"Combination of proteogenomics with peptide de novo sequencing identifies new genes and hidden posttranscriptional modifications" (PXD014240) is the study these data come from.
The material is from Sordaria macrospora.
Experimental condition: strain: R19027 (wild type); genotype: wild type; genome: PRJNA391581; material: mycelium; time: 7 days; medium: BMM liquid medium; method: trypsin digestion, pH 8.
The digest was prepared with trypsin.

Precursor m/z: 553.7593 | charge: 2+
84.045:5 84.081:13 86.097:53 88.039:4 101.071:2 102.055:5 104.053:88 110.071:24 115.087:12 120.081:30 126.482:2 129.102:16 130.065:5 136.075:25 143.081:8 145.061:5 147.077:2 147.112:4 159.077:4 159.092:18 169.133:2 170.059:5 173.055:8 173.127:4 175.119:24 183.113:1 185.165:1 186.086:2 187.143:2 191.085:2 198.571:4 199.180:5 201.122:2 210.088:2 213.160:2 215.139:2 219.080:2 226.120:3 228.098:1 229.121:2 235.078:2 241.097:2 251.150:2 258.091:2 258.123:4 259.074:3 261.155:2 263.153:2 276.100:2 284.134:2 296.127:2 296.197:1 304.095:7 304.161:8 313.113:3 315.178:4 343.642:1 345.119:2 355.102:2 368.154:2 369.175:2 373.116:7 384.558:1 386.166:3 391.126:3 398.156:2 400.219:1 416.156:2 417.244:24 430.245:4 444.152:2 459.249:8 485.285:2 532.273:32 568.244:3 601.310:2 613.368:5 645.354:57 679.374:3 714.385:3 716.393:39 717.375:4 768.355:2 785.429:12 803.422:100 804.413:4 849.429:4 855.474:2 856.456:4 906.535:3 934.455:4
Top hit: DGMSALDLER, 0.99
Modifications: none
Chemical formula: C44H75N13O18S
Backbone bonds with an ion: 8 of 9
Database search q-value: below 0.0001
Organism: Sordaria macrospora
Neutral mass: 1105.504 Da
Fragment annotation:
immonium E-H2O	84.045
immonium L/I	86.097
a1	88.039
immonium E	102.055
immonium M	104.053
a2	145.061
internal-SA	159.077
b2	173.055
y1	175.119
internal-MS-CO	191.085
internal-MS	219.080
a3	276.100
b3	304.095
y2	304.161
b4-H2O	373.116
b4	391.126
y3-NH3	400.219
y3	417.244
b5-H2O	444.152
y4	532.273
y5	645.354
y6	716.393
y7	803.422
y8	934.455